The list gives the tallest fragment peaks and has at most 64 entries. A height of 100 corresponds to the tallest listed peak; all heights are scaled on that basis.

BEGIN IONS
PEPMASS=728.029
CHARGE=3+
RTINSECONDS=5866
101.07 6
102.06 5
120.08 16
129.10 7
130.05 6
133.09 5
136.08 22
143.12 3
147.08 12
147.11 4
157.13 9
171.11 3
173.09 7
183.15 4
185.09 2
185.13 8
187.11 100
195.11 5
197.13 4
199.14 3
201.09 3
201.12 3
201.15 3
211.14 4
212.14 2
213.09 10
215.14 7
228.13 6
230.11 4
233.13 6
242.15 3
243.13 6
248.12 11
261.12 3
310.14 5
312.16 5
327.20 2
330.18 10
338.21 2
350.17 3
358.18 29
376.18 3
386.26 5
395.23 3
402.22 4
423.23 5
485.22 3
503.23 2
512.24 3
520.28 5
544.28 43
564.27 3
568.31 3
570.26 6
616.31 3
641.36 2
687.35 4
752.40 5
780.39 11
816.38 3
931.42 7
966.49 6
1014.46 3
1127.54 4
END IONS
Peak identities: y2 +PA (187.11), y3 +Y (350.17), y5 +PP (544.28), y9 (966.49), b2 +AL (185.13), b3 +G (242.15), b5 +C[Carbamidomethyl]T (503.23), b6 +L (616.31), b7 +A (687.35), b9 +ED (931.42), b5-H2O (485.22), b11-H2O (1127.54), a2 (157.13), internal LG-CO (143.12), internal LG (171.11), internal TA (173.09), internal PL-CO (183.15), internal PD-CO (185.09), internal PP (195.11), internal TL-H2O (197.13), internal AE (201.09), internal PL (211.14), internal PD (213.09), internal TL (215.14), internal PY-CO (233.13), internal PY (261.12), internal PDP (310.14), internal PPY (358.18), internal PDPL (423.23), internal PDPLP (520.28), internal PLPPY (568.31), imm. E (102.06), imm. Y (136.08)
Interpretation: ALGC[Carbamidomethyl]TLAEDLTAPDPLPPYPA (99%)
Elemental formula: C98H152N22O32S
Share of listed intensity explained: 67%
Bonds covered: 10 of 20
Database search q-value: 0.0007
Stretches of unproven order: A1-L2, C4-T5, E8-D9, L10-A12, P13-L16, P20-A21

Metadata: Species of origin: Marchantia polymorpha. Cleavage enzyme: trypsin. The peptide ions were fragmented by HCD; the mass spectrometer was Q Exactive.